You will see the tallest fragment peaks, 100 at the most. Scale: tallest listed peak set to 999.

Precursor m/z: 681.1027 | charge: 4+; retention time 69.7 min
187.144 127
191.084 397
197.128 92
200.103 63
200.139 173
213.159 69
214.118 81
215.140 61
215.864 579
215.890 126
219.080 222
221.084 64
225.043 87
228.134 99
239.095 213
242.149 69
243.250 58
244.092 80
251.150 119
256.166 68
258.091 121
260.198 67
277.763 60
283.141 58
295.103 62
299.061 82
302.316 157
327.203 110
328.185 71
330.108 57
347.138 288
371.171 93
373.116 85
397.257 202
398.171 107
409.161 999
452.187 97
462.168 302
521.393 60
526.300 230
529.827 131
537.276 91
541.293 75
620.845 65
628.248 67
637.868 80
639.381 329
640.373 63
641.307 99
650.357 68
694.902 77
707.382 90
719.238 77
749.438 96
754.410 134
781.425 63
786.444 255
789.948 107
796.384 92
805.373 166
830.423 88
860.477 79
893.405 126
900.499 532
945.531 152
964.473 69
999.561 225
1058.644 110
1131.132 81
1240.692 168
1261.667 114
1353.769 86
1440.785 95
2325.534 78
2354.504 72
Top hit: M[+15.9949]AQDPC[+57.0215]IAVAAHSLGALVNFLEHLK - confident
Modifications: oxidation on M1 and carbamidomethylation on C6 | Formula: C120H193N33O35S2 | Calculated mass: 2720.3778 Da | Mass error: +1.4 ppm | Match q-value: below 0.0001 | Measured neutral mass: 2720.382 Da | Order taken from the database: M1-A2, P5-C6, A8-V9, A10-S13, G15-A16, L24-K25
Assignments: 191.084 a2 | 219.080 b2 | 242.149 internal-AVA | 260.198 y2 | 283.141 b3-CH4SO | 327.203 internal-LVN | 330.108 b3-NH3 | 347.138 b3 | 371.171 internal-PC[+57.0215]I | 373.116 internal-DPC[+57.0215] | 397.257 y3 | 462.168 b4 | 526.300 y4 | 620.845 y11++ | 639.381 y5 | 719.238 b6 | 786.444 y6 | 796.384 b16-H2O++ | 805.373 b16++ | 860.477 y16++ | 900.499 y7 | 945.531 y18++ | 999.561 y8 | 1240.692 y11 | 1353.769 y12

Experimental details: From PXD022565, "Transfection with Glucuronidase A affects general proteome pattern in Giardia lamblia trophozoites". This one is from Giardia duodenalis assemblage B. The sample: strain: WBC6; material: trophozoites; genotype: wild type (untransfected); medium: modified TYI-S-33. The digesting enzyme was trypsin. Fragmentation was carried out by HCD, with Q Exactive HF as the instrument.